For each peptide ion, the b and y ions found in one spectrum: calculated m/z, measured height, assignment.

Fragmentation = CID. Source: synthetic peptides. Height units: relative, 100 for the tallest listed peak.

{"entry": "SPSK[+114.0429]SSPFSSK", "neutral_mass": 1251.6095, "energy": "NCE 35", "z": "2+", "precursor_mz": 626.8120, "peaks": {"534.7697": [100, "y9++"], "739.3621": [97, "y7"], "583.2960": [52, "y10++"], "565.2980": [41, "y5"], "652.3301": [38, "y6"], "981.5000": [21, "y8"], "514.2620": [20, "b4"], "491.2536": [17, "y8++"], "1068.5320": [17, "y9"], "601.2940": [14, "b5"], "688.3260": [13, "b6"], "321.1768": [12, "y3"], "932.4472": [12, "b8"], "1019.4792": [8, "b9"], "234.1448": [6, "y2"], "468.2453": [6, "y4"], "1106.5112": [6, "b10"], "185.0921": [2, "b2"], "272.1241": [2, "b3"], "785.3788": [1, "b7"]}}

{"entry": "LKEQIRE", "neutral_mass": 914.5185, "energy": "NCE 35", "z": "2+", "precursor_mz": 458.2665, "peaks": {"674.3468": [100, "y5"], "401.7245": [61, "y6++"], "384.7400": [22, "b6++"], "545.3042": [18, "y4"], "242.1863": [17, "b2"], "371.2289": [10, "b3"], "304.1616": [7, "y2"], "417.2456": [7, "y3"], "612.3715": [2, "b5"], "768.4727": [2, "b6"], "802.4418": [2, "y6"], "499.2875": [1, "b4"]}}

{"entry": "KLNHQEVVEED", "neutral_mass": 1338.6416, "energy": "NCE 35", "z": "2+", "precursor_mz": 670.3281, "peaks": {"603.8093": [100, "b10++"], "948.5261": [76, "b8"], "849.4577": [49, "b7"], "539.2880": [48, "b9++"], "1077.5687": [35, "b9"], "590.2668": [21, "y5"], "474.7667": [18, "b8++"], "491.1984": [11, "y4"], "750.3893": [11, "b6"], "392.1300": [10, "y3"], "425.2325": [10, "b7++"], "493.2881": [10, "b4"], "621.3467": [9, "b5"], "263.0874": [7, "y2"], "356.2292": [6, "b3"], "606.2806": [5, "y10++"], "847.3680": [5, "y7"], "984.4269": [4, "y8"], "1211.5538": [4, "y10"], "719.3094": [3, "y6"], "1098.4698": [3, "y9"], "242.1863": [2, "b2"], "492.7171": [2, "y8++"]}}

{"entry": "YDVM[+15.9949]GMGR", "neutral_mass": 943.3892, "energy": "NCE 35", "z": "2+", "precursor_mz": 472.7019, "peaks": {"666.3062": [100, "y6"], "567.2378": [99, "y5"], "420.2024": [72, "y4"], "333.6567": [71, "y6++"], "279.0975": [65, "b2"], "378.1660": [39, "b3"], "525.2014": [34, "b4"], "232.1404": [20, "y2"], "781.3331": [16, "y7"], "713.2633": [11, "b6"], "363.1809": [8, "y3"], "770.2848": [6, "b7"], "175.1190": [5, "y1"], "284.1225": [5, "y5++"], "391.1702": [5, "y7++"], "582.2228": [3, "b5"]}}

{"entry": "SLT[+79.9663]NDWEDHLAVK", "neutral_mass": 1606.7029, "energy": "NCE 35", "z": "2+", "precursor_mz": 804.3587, "peaks": {"613.7936": [100, "y10++"], "682.3882": [76, "y6"], "646.2532": [68, "b10++"], "997.5101": [65, "y8"], "567.3613": [45, "y5"], "1461.6046": [40, "b12"], "1226.5801": [39, "y10"], "1112.5371": [37, "y9"], "589.7111": [33, "b9++"], "704.3007": [31, "y11++"], "317.2183": [27, "y3"], "611.2073": [25, "b5"], "811.4308": [25, "y7"], "496.1803": [22, "b4"], "430.3024": [21, "y4"], "1178.4150": [20, "b9"], "1291.4990": [20, "b10"], "731.3060": [16, "b12++"], "1362.5361": [16, "b11"], "556.7722": [15, "y9++"], "382.1374": [13, "b3"], "499.2587": [12, "y8++"], "681.7717": [11, "b11++"], "1041.3561": [11, "b8"], "797.2866": [10, "b6"], "926.3292": [9, "b7"], "246.1812": [8, "y2"], "341.6978": [4, "y6++"], "1407.5940": [2, "y11"]}}

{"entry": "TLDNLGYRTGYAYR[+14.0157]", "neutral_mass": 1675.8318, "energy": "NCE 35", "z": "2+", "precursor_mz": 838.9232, "peaks": {"674.3439": [100, "y11++"], "1488.7118": [9, "b13"], "744.3675": [8, "y6"], "731.8573": [6, "y12++"], "1325.6484": [4, "b12"], "617.3224": [3, "y10++"], "643.3198": [3, "y5"], "933.4789": [3, "b8"], "788.3994": [2, "y13++"], "1254.6113": [2, "b11"], "423.2350": [1, "y3"], "560.7803": [1, "y9++"], "586.2984": [1, "y4"], "614.3144": [1, "b6"]}}

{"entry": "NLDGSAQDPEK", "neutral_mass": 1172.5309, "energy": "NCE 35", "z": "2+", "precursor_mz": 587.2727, "peaks": {"946.4113": [100, "y9"], "228.1343": [15, "b2"], "530.2513": [13, "y10++"], "687.3308": [12, "y6"], "373.2082": [11, "y3"], "774.3629": [9, "y7"], "801.3373": [9, "b8"], "488.2351": [8, "y4"], "473.7093": [6, "y9++"], "616.2937": [5, "y5"], "831.3843": [5, "y8"], "686.3104": [3, "b7"], "400.1827": [2, "b4"], "487.2147": [2, "b5"], "1027.4327": [2, "b10"], "558.2518": [1, "b6"]}}

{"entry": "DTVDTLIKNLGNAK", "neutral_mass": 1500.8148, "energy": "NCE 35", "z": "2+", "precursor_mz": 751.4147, "peaks": {"1000.5309": [100, "b9"], "857.5203": [89, "y8"], "616.3413": [74, "y6"], "678.3619": [68, "b13++"], "1113.6150": [64, "b10"], "693.9012": [60, "y13++"], "645.3090": [50, "b6"], "643.3774": [44, "y12++"], "970.6044": [42, "y9"], "536.3297": [41, "y10++"], "593.8431": [41, "y11++"], "744.4363": [30, "y7"], "1071.6521": [28, "y10"], "1186.6790": [28, "y11"], "389.2143": [19, "y4"], "502.2984": [16, "y5"], "532.2249": [16, "b5"], "642.8433": [15, "b12++"], "585.8219": [12, "b11++"], "1355.7166": [11, "b13"], "372.7218": [10, "y7++"], "886.4880": [10, "b8"], "758.3931": [8, "b7"], "316.1503": [7, "b3"], "429.2638": [7, "y8++"], "485.8058": [7, "y9++"], "557.3112": [7, "b10++"], "1284.6794": [7, "b12"], "1285.7474": [7, "y12"], "431.1772": [6, "b4"], "1170.6365": [6, "b11"], "217.0819": [5, "b2"], "332.1928": [5, "y3"], "500.7691": [3, "b9++"], "443.7477": [2, "b8++"]}}

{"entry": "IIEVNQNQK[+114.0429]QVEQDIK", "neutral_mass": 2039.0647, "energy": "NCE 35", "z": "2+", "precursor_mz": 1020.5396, "peaks": {"963.9976": [100, "y15++"], "632.3250": [92, "y5"], "842.9343": [83, "y13++"], "907.4556": [70, "y14++"], "1343.6914": [66, "y10"], "731.3934": [61, "y6"], "859.4520": [58, "y7"], "1101.5898": [53, "y8"], "1585.7928": [50, "y12"], "793.4001": [46, "y12++"], "1408.7543": [43, "b11"], "1780.8824": [41, "b14"], "503.2824": [35, "y4"], "1537.7969": [30, "b12"], "1181.6273": [29, "b9"], "890.9448": [28, "b14++"], "1309.6859": [27, "b10"], "939.4894": [26, "b8"], "1229.6484": [25, "y9"], "1471.7500": [21, "y11"], "356.2180": [17, "b3"], "1665.8555": [17, "b13"], "697.3879": [15, "b6"], "375.2238": [14, "y3"], "811.4308": [13, "b7"], "947.4869": [12, "b15++"], "455.2864": [10, "b4"], "736.3786": [9, "y11++"], "769.4021": [6, "b12++"], "569.3293": [5, "b5"], "615.3279": [5, "y9++"], "833.4314": [5, "b13++"], "1684.8613": [5, "y13"], "1893.9664": [4, "b15"], "551.2986": [3, "y8++"], "655.3466": [3, "b10++"], "672.3493": [3, "y10++"], "704.8808": [3, "b11++"], "1813.9039": [3, "y14"]}}

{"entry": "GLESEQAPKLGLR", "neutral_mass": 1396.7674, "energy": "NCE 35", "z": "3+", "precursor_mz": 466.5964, "peaks": {"614.3383": [100, "y11++"], "549.8170": [38, "y10++"], "171.1128": [8, "b2"], "506.3009": [5, "y9++"], "377.7503": [4, "y7++"], "441.7796": [4, "y8++"], "300.1554": [3, "b3"], "342.2318": [2, "y6++"]}}

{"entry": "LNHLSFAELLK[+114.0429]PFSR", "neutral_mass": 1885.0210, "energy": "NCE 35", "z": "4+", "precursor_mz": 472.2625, "peaks": {"506.2722": [100, "y4"], "460.9260": [87, "b11+++"], "253.6397": [44, "y4++"], "569.8164": [26, "b10++"], "690.8853": [25, "b11++"], "374.7086": [24, "y5++"], "487.7927": [22, "y7++"], "513.2744": [21, "b9++"], "431.2507": [19, "y6++"], "456.7323": [17, "b8++"], "552.3140": [13, "y8++"], "392.2110": [12, "b7++"], "409.2194": [11, "y3"], "591.6530": [11, "y14+++"], "356.6925": [10, "b6++"], "587.8326": [10, "y9++"], "912.4574": [8, "b8"], "661.3668": [6, "y10++"], "262.1510": [5, "y2"], "507.9523": [5, "y12+++"], "712.3777": [5, "b6"], "783.4148": [5, "b7"], "565.3093": [4, "b5"], "1025.5415": [4, "b9"], "368.5451": [3, "y8+++"], "441.2469": [3, "y10+++"], "748.4100": [3, "y5"], "325.5309": [2, "y7+++"], "365.1932": [2, "b3"], "553.6386": [2, "y13+++"], "493.2769": [1, "b12+++"], "571.3104": [1, "b14+++"], "704.8828": [1, "y11++"], "1138.6255": [1, "b10"]}}